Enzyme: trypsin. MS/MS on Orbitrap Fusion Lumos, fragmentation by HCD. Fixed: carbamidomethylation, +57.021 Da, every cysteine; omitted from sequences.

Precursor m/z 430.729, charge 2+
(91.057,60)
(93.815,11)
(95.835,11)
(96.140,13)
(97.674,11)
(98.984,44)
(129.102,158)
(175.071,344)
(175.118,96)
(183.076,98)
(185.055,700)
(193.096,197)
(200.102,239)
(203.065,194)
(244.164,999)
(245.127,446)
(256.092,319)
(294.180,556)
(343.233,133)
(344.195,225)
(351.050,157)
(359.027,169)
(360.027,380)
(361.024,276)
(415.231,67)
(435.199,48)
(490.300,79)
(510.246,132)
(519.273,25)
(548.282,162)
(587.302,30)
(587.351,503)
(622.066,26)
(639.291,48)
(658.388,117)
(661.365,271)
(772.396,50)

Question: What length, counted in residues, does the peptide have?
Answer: A total of 8 residues.

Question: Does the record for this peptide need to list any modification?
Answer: No modifications to list.

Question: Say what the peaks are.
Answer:
y2+	244.164
y3+	343.233
y4+	490.300
y5+	587.351
y5++	294.180
y6+	658.388
b2+	203.065
y1-H2O+	129.102
b2-H2O+	185.055
b3-H2O+	256.092
a2+	175.071
PF internal	245.127
PFV internal	344.195
APFV internal	415.231

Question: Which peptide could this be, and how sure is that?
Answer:
1. DSAPFVPK (very strong)